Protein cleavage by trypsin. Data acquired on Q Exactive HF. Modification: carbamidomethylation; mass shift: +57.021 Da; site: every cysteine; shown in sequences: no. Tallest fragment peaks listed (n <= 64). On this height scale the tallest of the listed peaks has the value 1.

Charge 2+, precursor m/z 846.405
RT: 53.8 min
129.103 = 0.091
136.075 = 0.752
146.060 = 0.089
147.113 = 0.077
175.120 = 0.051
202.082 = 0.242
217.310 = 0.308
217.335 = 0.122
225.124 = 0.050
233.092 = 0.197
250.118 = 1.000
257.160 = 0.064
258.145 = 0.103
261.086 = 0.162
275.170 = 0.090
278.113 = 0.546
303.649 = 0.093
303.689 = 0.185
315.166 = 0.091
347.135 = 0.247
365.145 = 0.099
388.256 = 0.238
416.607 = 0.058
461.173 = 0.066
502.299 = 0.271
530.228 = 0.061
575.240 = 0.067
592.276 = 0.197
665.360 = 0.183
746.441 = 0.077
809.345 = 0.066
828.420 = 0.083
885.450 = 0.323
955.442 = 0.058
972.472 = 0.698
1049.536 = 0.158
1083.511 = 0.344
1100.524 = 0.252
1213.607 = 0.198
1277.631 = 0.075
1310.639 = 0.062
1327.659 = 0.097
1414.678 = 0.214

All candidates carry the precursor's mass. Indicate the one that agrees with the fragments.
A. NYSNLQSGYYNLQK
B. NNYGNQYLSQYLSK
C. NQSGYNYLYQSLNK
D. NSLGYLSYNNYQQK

The answer is A, NYSNLQSGYYNLQK. Matched b and y ion counts: 15 for A, 1 for B, 1 for C and 4 for D.

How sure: 0.99
Interpreted peaks: 129.10 (y1-18), 136.08 (Imm-Y), 147.11 (y1), 202.08 (internal SN), 250.12 (a2), 257.16 (y2-18), 258.15 (y2-17), 261.09 (b2-17), 275.17 (y2), 278.11 (b2), 315.17 (internal SNL), 347.14 (b3-18), 365.15 (b3), 388.26 (y3), 461.17 (b4-18), 502.30 (y4), 575.24 (b5-17), 592.28 (b5), 665.36 (y5), 828.42 (y6), 885.45 (y7), 955.44 (y8-17), 972.47 (y8), 1083.51 (y9-17), 1100.52 (y9), 1213.61 (y10), 1310.64 (y11-17), 1327.66 (y11), 1414.68 (y12)